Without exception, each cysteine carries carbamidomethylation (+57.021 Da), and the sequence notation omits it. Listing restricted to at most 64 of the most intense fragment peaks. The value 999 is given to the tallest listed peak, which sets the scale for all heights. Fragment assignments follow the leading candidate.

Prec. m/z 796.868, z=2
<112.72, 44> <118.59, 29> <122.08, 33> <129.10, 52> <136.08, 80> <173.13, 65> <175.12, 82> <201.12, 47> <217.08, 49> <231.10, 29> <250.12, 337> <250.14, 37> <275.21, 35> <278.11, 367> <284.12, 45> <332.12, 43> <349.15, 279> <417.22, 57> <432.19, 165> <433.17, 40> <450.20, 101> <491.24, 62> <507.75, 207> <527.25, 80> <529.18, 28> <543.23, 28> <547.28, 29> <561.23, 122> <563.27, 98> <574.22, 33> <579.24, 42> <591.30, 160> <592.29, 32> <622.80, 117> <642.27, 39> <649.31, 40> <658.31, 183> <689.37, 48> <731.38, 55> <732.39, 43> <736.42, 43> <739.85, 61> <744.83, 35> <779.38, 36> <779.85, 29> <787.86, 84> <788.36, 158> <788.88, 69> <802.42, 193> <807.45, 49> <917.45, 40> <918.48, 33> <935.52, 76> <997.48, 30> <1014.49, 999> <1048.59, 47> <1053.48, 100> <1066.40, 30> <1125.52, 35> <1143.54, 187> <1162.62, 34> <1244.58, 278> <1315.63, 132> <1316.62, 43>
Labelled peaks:
mz,ion
175.12,y1 +R
417.22,y3 +NQ
731.38,y6 +GKE
802.42,y7 +A
917.45,y8 +D
1014.49,y9 +P
507.75,y9^2+
1143.54,y10 +E
1244.58,y11 +T
622.80,y11^2+
1315.63,y12 +A
658.31,y12^2+
739.85,y13^2+ +Y
278.11,b2 +NY
349.15,b3 +A
450.20,b4 +T
579.24,b5 +E
997.48,y9-17
1125.52,y10-18
563.27,y10-18^2+
649.31,y12-18^2+
332.12,b3-17
432.19,b4-18
433.17,b4-17
561.23,b5-18
250.12,a2
787.86,precursor-18^2+
788.36,precursor-17^2+
231.10,int(TE)
284.12,int(PDA)
136.08,imm Y
Possible sequences:
  NYATEPDAGKENQR 99%
Mods: none; Elemental formula: C65H101N21O26; Explained intensity: 75%; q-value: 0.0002; Residues whose order the peaks leave open: G9-E11, N12-Q13
Another precursor seems to contribute: SENTNLQASSSTVKK, charge 2, m/z 797.41; its peaks: b2 217.08, y2 275.21, y7 736.42, y8 807.45, y9 935.52, y10 1048.59

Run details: The sample originates from Marchantia polymorpha. Conditions of this sample: run type: fraction series; material: thallus with rhizoids; pooled conditions: Tak-1, Tak-2, Mpfer-1, Mpmri-1; extract: strong cation exchange fractionation; fraction: SCX fraction 6. Proteins were subjected to digestion with trypsin. The mass spectrometer used was Q Exactive Plus, with HCD as the fragmentation method.